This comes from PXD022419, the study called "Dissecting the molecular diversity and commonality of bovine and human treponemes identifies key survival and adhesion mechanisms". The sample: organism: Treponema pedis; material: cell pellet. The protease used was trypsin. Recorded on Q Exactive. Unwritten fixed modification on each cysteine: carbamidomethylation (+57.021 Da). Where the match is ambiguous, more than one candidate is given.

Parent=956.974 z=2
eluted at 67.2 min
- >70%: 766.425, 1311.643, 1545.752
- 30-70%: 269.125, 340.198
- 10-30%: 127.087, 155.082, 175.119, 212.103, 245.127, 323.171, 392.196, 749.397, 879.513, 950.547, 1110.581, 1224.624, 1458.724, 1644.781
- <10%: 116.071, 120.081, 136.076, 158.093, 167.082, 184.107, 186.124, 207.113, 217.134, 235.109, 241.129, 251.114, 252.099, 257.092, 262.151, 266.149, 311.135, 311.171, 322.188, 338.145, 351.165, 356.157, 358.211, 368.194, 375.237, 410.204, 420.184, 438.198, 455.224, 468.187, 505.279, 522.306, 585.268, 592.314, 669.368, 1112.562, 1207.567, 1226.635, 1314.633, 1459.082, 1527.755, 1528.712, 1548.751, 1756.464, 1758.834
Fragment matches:
y1 +R 175.119
y2 +S 262.151
y3 +L 375.237
y4 +F 522.306
y5 +F 669.368
y6 +P 766.425
y7 +L 879.513
y8 +A 950.547
y9 +C 1110.581
y10 +N 1224.624
y11 +S 1311.643
y12 +F 1458.724
y13 +S 1545.752
b2 +GP 155.082
b3 +N 269.125
b4 +V 368.194
b5 +S 455.224
y1-NH3 158.093
y2-NH3 245.127
y3-NH3 358.211
y4-NH3 505.279
y6-NH3 749.397
y13-H2O 1527.755
y13-NH3 1528.712
b3-H2O 251.114
b3-NH3 252.099
b4-NH3 351.165
b5-NH3 438.198
b6-NH3 585.268
a2 127.087
a3 241.129
a4 340.198
internal PN-CO 184.107
internal SF-CO 207.113
internal PN 212.103
internal SF 235.109
internal PNV 311.171
internal PFF 392.196
internal PFFLS 592.314
imm(F) 120.081
Match: GPNVSFSNCALPFFLSR, probability 0.99
Modifications: only the fixed ones
Formula: C87H129N23O24S
Monoisotopic mass: 1911.9302 Da
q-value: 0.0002
Protein match: Coenzyme A disulfide reductase (TPE_2679, S6A585)
Measured neutral mass: 1911.933 Da